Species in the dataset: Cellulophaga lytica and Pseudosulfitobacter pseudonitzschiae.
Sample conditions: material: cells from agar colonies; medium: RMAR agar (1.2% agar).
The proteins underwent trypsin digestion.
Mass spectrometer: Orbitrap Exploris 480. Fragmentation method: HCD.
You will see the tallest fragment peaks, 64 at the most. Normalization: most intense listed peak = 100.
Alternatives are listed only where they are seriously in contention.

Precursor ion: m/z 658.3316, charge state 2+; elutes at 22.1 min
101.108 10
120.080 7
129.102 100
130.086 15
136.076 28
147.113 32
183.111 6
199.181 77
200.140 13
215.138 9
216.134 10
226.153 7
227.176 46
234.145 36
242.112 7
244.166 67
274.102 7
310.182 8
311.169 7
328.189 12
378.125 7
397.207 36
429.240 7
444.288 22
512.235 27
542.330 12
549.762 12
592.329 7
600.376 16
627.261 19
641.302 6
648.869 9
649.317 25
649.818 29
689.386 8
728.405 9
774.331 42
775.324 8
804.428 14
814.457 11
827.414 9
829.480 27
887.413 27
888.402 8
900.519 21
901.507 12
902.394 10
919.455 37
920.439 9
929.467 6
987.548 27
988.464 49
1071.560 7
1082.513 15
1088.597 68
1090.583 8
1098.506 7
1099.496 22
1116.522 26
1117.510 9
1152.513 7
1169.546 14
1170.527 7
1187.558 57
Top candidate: KAQTLFDDYSK
Conf.: confident
Molecular formula: C59H90N14O20
Calculated mass: 1314.6456 Da
Explained intensity: 56%
Bonds covered: 10 of 10
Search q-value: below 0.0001
Precursor neutral mass: 1314.649 Da
Order not shown by the fragments: none
Fragment assignments: y1-H2O 129.102 | y10 1187.558 | y8 988.464 | y6 774.331 | b8 919.455 | y3 397.207 | y2 234.145 | y1 147.113 | precursor-NH3²⁺ 649.818 | Imm-Y 136.076 | y7 887.413 | y4 512.235 | y9 1116.522 | y9-NH3 1099.496 | y5 627.261 | b9 1082.513 | y1-NH3 130.086 | b7 804.428 | b10 1169.546 | b2 200.140 | b5 542.330 | y9-H2O²⁺ 549.762 | a1 101.108 | y2-H2O 216.134 | internal TL 215.138 | y9-H2O 1098.506 | Imm-F 120.080 | y10-NH3 1170.527 | b10-NH3 1152.513 | b3-NH3 311.169 | b2-NH3 183.111